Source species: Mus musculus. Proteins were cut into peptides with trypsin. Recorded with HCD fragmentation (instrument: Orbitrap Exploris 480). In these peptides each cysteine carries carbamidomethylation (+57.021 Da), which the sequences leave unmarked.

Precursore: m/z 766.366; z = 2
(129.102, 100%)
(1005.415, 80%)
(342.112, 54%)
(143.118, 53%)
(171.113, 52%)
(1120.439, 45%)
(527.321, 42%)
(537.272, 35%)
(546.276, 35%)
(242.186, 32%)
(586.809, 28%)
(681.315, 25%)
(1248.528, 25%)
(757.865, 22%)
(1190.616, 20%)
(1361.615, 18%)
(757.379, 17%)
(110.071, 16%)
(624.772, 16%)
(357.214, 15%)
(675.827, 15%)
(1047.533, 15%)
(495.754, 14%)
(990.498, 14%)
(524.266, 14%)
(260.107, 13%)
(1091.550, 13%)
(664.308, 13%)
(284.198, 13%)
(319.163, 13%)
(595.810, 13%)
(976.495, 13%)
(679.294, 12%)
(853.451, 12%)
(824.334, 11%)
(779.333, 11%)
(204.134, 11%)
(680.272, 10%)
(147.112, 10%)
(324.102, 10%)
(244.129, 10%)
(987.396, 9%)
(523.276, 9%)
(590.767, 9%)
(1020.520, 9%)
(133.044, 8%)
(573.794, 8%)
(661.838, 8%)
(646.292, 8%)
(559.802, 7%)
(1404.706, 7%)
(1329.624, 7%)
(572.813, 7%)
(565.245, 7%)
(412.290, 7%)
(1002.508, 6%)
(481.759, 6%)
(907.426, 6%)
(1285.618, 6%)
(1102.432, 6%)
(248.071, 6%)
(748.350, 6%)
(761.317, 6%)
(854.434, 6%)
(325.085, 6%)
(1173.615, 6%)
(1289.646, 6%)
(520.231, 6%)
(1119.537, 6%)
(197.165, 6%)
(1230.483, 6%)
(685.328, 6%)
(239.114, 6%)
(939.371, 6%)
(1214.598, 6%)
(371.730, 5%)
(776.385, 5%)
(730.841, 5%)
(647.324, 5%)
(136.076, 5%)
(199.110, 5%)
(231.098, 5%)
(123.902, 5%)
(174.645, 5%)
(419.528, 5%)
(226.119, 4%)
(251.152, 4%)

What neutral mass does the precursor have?
In daltons, 1530.717, from (m/z − 1.00728) × 2.

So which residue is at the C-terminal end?
Tyrosine [Y].

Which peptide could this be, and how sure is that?
AVLKDPNDHTVCY, probability 99%

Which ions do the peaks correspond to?
342.112 [y2], 679.294 [y5], 1005.415 [y8], 1120.439 [y9], 1248.528 [y10], 624.772 [y10²⁺], 1361.615 [y11], 681.315 [y11²⁺], 730.841 [y12²⁺], 171.113 [b2], 284.198 [b3], 412.290 [b4], 527.321 [b5], 853.451 [b8], 990.498 [b9], 495.754 [b9²⁺], 1091.550 [b10], 546.276 [b10²⁺], 1190.616 [b11], 595.810 [b11²⁺], 675.827 [b12²⁺], 324.102 [y2-H2O], 987.396 [y8-H2O], 1102.432 [y9-H2O], 537.272 [b10-H2O²⁺], 586.809 [b11-H2O²⁺], 143.118 [a2], 239.114 [int. HT], 242.186 [int. LK], 244.129 [int. KD], 260.107 [int. VC], 357.214 [int. LKD], 664.308 [int. PNDHTV], 110.071 [H immonium], 133.044 [C(cam) immonium], 136.076 [Y immonium]